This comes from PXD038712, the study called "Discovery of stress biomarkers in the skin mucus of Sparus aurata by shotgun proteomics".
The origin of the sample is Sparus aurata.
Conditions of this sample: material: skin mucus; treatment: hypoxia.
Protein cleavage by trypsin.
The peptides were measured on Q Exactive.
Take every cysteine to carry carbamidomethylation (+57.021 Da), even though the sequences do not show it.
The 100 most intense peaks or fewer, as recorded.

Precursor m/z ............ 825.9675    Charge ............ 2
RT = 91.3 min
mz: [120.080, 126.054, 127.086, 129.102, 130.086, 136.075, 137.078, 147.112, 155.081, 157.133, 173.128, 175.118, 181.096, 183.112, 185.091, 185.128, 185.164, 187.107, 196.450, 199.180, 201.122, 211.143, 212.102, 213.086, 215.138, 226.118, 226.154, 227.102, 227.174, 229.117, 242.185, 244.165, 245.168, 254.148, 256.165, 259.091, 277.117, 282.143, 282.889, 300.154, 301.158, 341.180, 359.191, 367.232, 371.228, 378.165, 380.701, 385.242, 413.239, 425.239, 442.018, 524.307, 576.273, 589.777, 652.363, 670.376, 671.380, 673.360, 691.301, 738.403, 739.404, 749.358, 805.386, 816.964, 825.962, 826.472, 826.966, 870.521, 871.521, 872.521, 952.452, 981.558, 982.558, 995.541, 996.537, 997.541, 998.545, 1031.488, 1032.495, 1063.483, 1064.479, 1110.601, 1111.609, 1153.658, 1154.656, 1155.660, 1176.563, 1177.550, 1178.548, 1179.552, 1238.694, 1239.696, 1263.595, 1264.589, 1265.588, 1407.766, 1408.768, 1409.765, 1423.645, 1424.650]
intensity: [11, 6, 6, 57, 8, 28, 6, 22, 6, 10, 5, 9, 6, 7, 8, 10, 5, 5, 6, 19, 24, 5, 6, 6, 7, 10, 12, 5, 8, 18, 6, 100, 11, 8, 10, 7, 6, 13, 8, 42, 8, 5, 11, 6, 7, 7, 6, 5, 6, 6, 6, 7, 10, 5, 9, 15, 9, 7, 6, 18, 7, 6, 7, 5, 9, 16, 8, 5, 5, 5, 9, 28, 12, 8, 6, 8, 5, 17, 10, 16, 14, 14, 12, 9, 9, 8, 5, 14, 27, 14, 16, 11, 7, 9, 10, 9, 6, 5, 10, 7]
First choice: EVAIKEPLVDVVDPK - 0.99
Monoisotopic mass: 1649.9240 Da; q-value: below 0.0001; Protein: type I protein arginine methyltransferase (PRMT1, A0A671YFH5); Organism: Sparus aurata; Precursor neutral mass: 1649.920 Da
Marked peaks:
y1 147.112
y2 244.165
y3 359.191
y9 981.558
y10 1110.601
y11 1238.694
b2 229.117
b3 300.154
b4 413.239
b6 670.376
b13 1407.766
y1-H2O 129.102
y1-NH3 130.086
y2-H2O 226.154
y3-H2O 341.180
b3-H2O 282.143
b5-NH3 524.307
b6-H2O 652.363
a2 201.122
parent-H2O++ 816.964
parent++ 825.962
IKE internal 371.228
PLVD internal 425.239
y2 iso1 245.168
b3 iso1 301.158
b6 iso1 671.380
y9 iso1 982.558
y10 iso1 1111.609
y11 iso1 1239.696
b13 iso1 1408.768
b13 iso2 1409.765
Probable second peptide in the scan: ILGTSPEFIDSAENR, charge 2, m/z 824.91; its peaks: y1 175.118, b2 227.174, b4 385.242, y5 576.273, y6 691.301, y10 1177.550